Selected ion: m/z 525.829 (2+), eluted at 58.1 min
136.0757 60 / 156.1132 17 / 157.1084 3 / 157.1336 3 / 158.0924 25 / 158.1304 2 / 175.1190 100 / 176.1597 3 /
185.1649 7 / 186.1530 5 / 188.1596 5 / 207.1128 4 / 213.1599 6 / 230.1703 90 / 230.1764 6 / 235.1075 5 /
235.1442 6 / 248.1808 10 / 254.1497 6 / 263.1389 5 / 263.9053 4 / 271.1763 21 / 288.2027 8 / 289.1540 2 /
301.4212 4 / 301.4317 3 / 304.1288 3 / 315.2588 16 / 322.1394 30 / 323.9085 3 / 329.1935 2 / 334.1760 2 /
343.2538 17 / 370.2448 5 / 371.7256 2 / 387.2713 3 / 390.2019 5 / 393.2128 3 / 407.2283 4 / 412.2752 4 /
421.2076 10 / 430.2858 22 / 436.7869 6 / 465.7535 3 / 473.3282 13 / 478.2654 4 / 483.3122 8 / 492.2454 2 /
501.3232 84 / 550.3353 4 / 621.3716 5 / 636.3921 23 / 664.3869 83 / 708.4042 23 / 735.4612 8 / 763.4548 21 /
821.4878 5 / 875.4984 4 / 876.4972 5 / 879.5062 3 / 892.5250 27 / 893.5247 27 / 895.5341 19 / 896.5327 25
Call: [+229.1629]-ISAYVLR (0.50) or [+229.1629]-LSAYVLR (0.50)
Neutral mass: 1049.643 Da
Marked peaks, taking the likeliest candidate:
| m/z | ion |
|---|---|
| 136.0757 | imm(Y) |
| 157.1084 | y1-H2O |
| 158.0924 | y1-NH3 |
| 175.1190 | y1 |
| 185.1649 | VL-CO internal |
| 207.1128 | AY-CO internal |
| 213.1599 | VL internal |
| 230.1703 | intact tag |
| 235.1075 | AY internal |
| 235.1442 | YV-CO internal |
| 263.1389 | YV internal |
| 271.1763 | y2-NH3 |
| 288.2027 | y2 |
| 304.1288 | SAY-H2O internal |
| 315.2588 | a1 |
| 322.1394 | SAY internal |
| 334.1760 | AYV internal |
| 343.2538 | b1 |
| 370.2448 | y3-NH3 |
| 387.2713 | y3 |
| 412.2752 | b2-H2O |
| 421.2076 | SAYV internal |
| 430.2858 | b2 |
| 473.3282 | a3 |
| 483.3122 | b3-H2O |
| 501.3232 | b3 |
| 550.3353 | y4 |
| 621.3716 | y5 |
| 636.3921 | a4 |
| 664.3869 | b4 |
| 708.4042 | y6 |
| 735.4612 | a5 |
| 763.4548 | b5 |

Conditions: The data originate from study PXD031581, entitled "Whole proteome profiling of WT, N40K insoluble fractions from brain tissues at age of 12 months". This sample is of Mus musculus origin. Proteins were subjected to digestion with trypsin. These are HCD spectra acquired on Q Exactive HF.